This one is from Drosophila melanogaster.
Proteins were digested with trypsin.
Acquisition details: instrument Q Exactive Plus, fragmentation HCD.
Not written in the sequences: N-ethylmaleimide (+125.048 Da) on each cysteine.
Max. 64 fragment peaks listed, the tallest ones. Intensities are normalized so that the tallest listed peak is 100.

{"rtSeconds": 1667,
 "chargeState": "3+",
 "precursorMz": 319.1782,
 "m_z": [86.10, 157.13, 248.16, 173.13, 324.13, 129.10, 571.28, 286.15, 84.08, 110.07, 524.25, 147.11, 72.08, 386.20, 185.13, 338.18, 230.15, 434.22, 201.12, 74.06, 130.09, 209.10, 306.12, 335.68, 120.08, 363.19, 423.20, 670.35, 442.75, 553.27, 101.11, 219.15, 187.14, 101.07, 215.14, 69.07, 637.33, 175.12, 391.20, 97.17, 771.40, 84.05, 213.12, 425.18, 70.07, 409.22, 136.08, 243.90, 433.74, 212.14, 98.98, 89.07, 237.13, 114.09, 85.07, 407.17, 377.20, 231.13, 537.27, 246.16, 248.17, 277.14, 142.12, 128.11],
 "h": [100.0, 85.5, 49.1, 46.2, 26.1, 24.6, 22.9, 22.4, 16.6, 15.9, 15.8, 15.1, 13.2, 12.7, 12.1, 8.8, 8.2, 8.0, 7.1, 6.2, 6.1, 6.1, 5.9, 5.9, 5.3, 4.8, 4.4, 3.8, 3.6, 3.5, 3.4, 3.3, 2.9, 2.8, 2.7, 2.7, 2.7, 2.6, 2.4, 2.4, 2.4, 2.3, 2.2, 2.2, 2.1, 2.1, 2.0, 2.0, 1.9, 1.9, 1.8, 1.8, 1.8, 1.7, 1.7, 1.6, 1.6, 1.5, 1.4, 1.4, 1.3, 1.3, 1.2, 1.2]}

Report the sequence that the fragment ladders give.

The precursor appears at m/z 319.1782 with charge 3+; its neutral mass is 954.513 Da.

From the C-terminus, the y series, with water plus one proton (19.018) as its origin:
y1 147.11: +128.09 = K
y2 248.16: +101.05 = T
y3 363.19: +115.03 = D
y4 434.22: +71.03 = A
y5 571.28: +137.06 = H
y6 670.35: +99.07 = V
y7 771.40: +101.05 = T
Step from the last y ion to MH+: 184.12 = a gap that may be A + L/I (this step gives no order)

Reading, N- to C-terminus: [184.12 Da]TVHADTK (unresolved stretches are given as masses).

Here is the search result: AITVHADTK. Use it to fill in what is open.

184.12: AI, 184.121 by calculation
Peptide mass: 954.513 Da (calculated).

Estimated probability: 0.99
Labelled peaks:
immonium L/I: 86.10
a2: 157.13
y2: 248.16
int(TV-CO): 173.13
int(HAD): 324.13
y1-H2O: 129.10
y5: 571.28
y5^2: 286.15
immonium K-NH3: 84.08
immonium H: 110.07
y1: 147.11
immonium V: 72.08
y7^2: 386.20
b2: 185.13
int(TVH): 338.18
y2-H2O: 230.15
y4: 434.22
int(TV): 201.12
y1^2: 74.06
y1-NH3: 130.09
y4-NH3^2: 209.10
y6^2: 335.68
y3: 363.19
int(VHAD): 423.20
y6: 670.35
y8^2: 442.75
y5-H2O: 553.27
immonium K: 101.11
int(IT-CO): 187.14
int(IT): 215.14
y7: 771.40
int(HADT): 425.18
int(TVHA): 409.22
y8-H2O^2: 433.74
int(VH): 237.13
y7-H2O^2: 377.20
y2-NH3: 231.13
y5-H2O^2: 277.14